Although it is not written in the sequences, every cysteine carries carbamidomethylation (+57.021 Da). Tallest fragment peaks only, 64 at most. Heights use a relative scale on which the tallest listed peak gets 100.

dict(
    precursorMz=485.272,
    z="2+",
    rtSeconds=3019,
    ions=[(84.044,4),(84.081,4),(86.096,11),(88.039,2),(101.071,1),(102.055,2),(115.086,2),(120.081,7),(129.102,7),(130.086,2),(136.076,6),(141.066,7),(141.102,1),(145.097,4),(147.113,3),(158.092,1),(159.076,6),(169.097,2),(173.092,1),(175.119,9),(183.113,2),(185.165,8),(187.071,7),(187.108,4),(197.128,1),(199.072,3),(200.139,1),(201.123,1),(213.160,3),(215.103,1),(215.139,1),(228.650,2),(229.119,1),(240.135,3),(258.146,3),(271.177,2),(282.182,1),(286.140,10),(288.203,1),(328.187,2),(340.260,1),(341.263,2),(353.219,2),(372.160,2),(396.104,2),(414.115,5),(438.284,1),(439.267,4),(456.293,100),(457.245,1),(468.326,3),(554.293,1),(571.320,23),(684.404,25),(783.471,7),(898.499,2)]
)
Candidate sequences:
1. ADVLDPALR 0.99
Mods: none; Molecular formula: C42H72N12O14; Calculated mass: 968.5291 Da; Bonds covered: 7 of 8; Protein match: ATP-dependent zinc metalloprotease FTSH 7 (KIW84_011674, A0A9D5BFK3); Residues: 473-481; Organism: Pisum sativum; Residues the ladder does not order: P6-A7
Peak labels: 86.096 (L/I immonium); 88.039 (D immonium); 141.102 (int(PA-CO)); 158.092 (y1-NH3); 159.076 (a2); 169.097 (int(PA)); 175.119 (y1); 185.165 (int(VL-CO)); 187.071 (b2); 187.108 (int(DV-CO)); 201.123 (int(LD-CO)); 213.160 (int(VL)); 215.103 (int(DV)); 228.650 (y4++); 229.119 (int(LD)); 258.146 (a3); 271.177 (y2-NH3); 282.182 (int(PAL)); 286.140 (b3); 288.203 (y2); 328.187 (int(DVL)); 438.284 (y4-H2O); 439.267 (y4-NH3); 456.293 (y4); 554.293 (y5-NH3); 571.320 (y5); 684.404 (y6); 783.471 (y7); 898.499 (y8)

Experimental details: The sample material stems from Lathyrus oleraceus. Conditions of this sample: material: chloroplast membrane fraction; extract: sucrose gradient membrane fraction, in-gel tryptic digest. Enzymatic digestion was performed using trypsin. MS used: Orbitrap Eclipse.